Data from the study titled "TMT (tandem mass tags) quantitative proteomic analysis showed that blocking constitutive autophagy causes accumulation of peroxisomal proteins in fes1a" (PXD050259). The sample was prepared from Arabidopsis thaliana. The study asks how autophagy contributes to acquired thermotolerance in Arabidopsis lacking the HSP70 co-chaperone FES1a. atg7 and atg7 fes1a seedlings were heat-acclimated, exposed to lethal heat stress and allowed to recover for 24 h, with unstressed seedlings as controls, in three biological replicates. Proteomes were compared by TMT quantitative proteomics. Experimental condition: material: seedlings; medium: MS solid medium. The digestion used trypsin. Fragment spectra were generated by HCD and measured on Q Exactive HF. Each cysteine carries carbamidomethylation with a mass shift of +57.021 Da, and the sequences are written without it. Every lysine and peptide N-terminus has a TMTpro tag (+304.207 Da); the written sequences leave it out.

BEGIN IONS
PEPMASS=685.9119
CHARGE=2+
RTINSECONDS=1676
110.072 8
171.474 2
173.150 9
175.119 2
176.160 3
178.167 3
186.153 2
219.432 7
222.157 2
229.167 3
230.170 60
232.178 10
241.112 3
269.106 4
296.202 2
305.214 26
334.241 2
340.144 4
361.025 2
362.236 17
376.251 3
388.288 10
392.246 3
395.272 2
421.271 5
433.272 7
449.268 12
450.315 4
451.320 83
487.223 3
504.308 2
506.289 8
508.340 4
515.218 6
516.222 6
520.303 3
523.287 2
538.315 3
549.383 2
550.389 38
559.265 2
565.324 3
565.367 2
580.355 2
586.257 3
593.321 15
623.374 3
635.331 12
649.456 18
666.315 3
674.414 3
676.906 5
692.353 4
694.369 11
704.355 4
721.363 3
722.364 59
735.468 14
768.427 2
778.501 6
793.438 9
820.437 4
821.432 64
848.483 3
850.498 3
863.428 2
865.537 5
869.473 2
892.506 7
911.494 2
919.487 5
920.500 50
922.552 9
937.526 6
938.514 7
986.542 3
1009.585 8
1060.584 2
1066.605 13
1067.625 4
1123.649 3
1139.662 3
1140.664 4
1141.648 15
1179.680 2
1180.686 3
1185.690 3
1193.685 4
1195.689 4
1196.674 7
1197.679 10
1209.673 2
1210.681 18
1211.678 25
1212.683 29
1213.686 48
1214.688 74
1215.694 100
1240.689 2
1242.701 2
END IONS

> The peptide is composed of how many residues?
Residue count: 8.

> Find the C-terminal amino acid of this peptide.
K = lysine.

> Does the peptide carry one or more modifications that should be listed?
No, none.

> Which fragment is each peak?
{"y1 +K": 451.320, "y2 +V": 550.389, "y3 +V": 649.456, "y4 +E": 778.501, "y5 +S": 865.537, "y5++": 433.272, "y6 +G": 922.552, "y7 +S": 1009.585, "b1 +G": 362.236, "b2 +S": 449.268, "b3 +G": 506.289, "b4 +S": 593.321, "b5 +E": 722.364, "b6 +V": 821.432, "b7 +V": 920.500, "b5-H2O": 704.355, "a1": 334.241, "a2": 421.271, "a4": 565.324, "a5": 694.369, "a6": 793.438, "a7": 892.506, "parent-H2O++": 676.906, "tag ion": 305.214}

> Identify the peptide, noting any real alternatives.
GSGSEVVK (confident)

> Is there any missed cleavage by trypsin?
No site was missed.

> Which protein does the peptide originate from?
Fe-S cluster assembly factor HCF101, chloroplastic (HCF101, Q6STH5), residues 362 to 369.

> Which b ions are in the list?
b1, b2, b3, b4, b5, b6 and b7.

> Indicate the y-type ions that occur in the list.
y1, y2, y3, y4, y5, y6 and y7.